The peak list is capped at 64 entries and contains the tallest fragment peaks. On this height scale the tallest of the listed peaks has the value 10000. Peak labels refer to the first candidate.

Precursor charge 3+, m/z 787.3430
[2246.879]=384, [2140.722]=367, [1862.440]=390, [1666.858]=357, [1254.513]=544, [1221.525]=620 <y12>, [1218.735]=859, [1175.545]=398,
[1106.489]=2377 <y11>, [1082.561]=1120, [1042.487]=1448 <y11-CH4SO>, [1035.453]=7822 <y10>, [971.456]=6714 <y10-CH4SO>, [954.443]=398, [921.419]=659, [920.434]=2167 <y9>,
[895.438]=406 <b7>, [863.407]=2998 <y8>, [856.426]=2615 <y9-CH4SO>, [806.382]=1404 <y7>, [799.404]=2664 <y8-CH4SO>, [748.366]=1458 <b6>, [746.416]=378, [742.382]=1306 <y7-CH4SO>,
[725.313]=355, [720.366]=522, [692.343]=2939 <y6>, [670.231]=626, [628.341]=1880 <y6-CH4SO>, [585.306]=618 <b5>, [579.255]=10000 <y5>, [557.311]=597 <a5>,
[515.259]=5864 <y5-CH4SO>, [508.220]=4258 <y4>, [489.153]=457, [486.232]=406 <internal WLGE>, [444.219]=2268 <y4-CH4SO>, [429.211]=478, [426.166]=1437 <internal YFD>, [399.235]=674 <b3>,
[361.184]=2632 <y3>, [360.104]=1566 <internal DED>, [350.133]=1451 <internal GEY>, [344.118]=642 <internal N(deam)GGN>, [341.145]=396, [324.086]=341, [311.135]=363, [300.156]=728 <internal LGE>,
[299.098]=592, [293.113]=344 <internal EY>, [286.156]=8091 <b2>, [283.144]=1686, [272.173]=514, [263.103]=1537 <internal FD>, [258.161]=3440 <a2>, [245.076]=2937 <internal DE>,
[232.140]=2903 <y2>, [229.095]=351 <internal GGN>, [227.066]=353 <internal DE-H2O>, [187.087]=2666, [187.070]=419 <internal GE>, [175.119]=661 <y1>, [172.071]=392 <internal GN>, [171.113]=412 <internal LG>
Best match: VWLGEYFDEDAN(deam)GGNLAM(ox)EGR 0.98
Mods: deamidation on N12 and oxidation on M18
Elemental formula: C102H146N26O37S
Matched intensity: 86%
Backbone bonds with an ion: 17 of 20
From protein: Phosphoketolase (BJF96_g5862, A0A2J8DGH6)
Residues: 460-480
Species: Verticillium dahliae

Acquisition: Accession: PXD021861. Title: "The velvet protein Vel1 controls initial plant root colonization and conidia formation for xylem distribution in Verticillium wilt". Organism of origin: Verticillium dahliae JR2. Sample conditions: strain: JR2; material: mycelium; medium: potato dextrose medium; time: 72 h growth; extract: GFP-Trap affinity pull-down. The protease here was trypsin. The instrument was Q Exactive HF. Fragments with a clear isotope pattern were recalculated as singly charged ions.